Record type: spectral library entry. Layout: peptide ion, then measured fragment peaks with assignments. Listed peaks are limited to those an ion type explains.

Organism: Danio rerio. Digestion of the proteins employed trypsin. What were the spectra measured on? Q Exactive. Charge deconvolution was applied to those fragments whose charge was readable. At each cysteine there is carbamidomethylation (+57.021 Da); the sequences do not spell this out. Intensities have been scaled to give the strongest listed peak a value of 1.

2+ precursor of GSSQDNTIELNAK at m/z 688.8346
101.071/0.31 "imm(Q)"
102.055/0.28 "imm(E)"
117.066/0.16 "a2"
129.102/0.96 "y1-18"
130.086/0.54 "y1-17"
145.060/0.30 "b2"
147.113/0.83 "y1"
197.129/0.09 "internal-TI-18"
198.087/0.15 "internal-SQ-18"
201.123/0.23 "y2-17"
214.082/0.26 "b3-18"
215.139/0.15 "internal-TI"
216.098/0.62 "internal-SQ"
218.150/0.45 "y2"
244.093/0.13 "internal-QD"
313.114/0.13 "internal-SQD-18"
315.167/0.26 "y3-17"
331.126/0.22 "internal-SQD"
332.192/0.55 "y3"
342.140/0.09 "b4-18"
445.276/0.75 "y4"
574.320/0.99 "y5"
788.452/0.52 "y7"
885.474/0.09 "y8-17"
902.493/0.43 "y8"
1000.486/0.16 "y9-17"
1017.518/1.00 "y9"
1127.568/0.24 "y10-18"
1145.572/0.13 "y10"
Confidence: 0.99

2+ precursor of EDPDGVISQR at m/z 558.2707
102.055/0.06 "a1"
129.102/0.11 "internal-GV-28"
157.097/0.04 "internal-GV"
173.128/0.06 "internal-IS-28"
175.119/0.17 "y1"
183.113/0.10 "internal-IS-18"
185.092/0.15 "internal-DP-28"
201.123/0.09 "internal-IS"
213.087/0.31 "internal-DP"
216.098/0.03 "internal-SQ"
217.082/0.08 "a2"
227.066/0.09 "b2-18"
245.076/0.09 "b2"
270.108/0.25 "internal-PDG"
303.176/0.03 "y2"
369.177/0.12 "internal-PDGV"
373.182/0.04 "y3-17"
390.209/0.33 "y3"
439.145/0.05 "b4-18"
496.169/0.07 "b5-18"
503.293/0.64 "y4"
602.359/0.10 "y5"
659.383/0.55 "y6"
756.398/0.11 "y7-18"
774.409/0.43 "y7"
853.452/0.07 "y8-18"
871.462/1.00 "y8"
Confidence: 0.99

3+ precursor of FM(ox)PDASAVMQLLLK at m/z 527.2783
101.071/0.18 "imm(Q)"
104.053/0.47 "imm(M)"
120.081/0.85 "imm(F)"
129.102/0.40 "y1-18"
130.086/0.29 "y1-17"
147.113/0.49 "y1"
260.197/0.36 "y2"
284.124/0.24 "internal-PDA"
295.111/0.33 "b2"
355.233/0.14 "internal-QLL"
373.191/0.46 "internal-MQL"
373.277/0.19 "y3"
486.363/0.31 "y4"
578.223/0.14 "b5"
597.398/0.14 "y5-17"
614.423/0.39 "y5"
647.248/0.27 "b6-18"
672.294/0.11 "b7-64"
718.283/0.15 "b7-18"
736.298/0.31 "b7"
745.461/1.00 "y6"
835.362/0.12 "b8"
844.526/0.23 "y7"
Confidence: 0.99

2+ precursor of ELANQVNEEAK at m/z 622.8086
101.071/0.15 "imm(Q)"
102.055/0.14 "a1"
129.102/0.42 "y1-18"
130.086/0.14 "y1-17"
147.113/0.36 "y1"
157.133/0.11 "internal-LA-28"
185.129/0.05 "internal-LA"
186.087/0.22 "internal-AN"
200.139/0.06 "y2-18"
214.119/0.06 "internal-VN"
215.139/1.00 "a2"
218.150/0.32 "y2"
225.123/0.16 "b2-18"
226.081/0.09 "internal-NE-18"
243.109/0.15 "internal-NQ"
243.134/0.40 "b2"
244.092/0.17 "internal-NE"
296.159/0.16 "b3-18"
314.144/0.07 "internal-ANQ"
329.181/0.16 "y3-18"
347.193/0.11 "y3"
373.132/0.07 "internal-NEE"
458.223/0.07 "y4-18"
476.236/0.14 "y4"
573.248/0.07 "y5-17"
590.279/0.65 "y5"
689.342/0.47 "y6"
817.409/0.15 "y7"
914.417/0.05 "y8-17"
931.449/0.33 "y8"
985.459/0.05 "y9-17"
1002.483/0.55 "y9"
Confidence: 0.99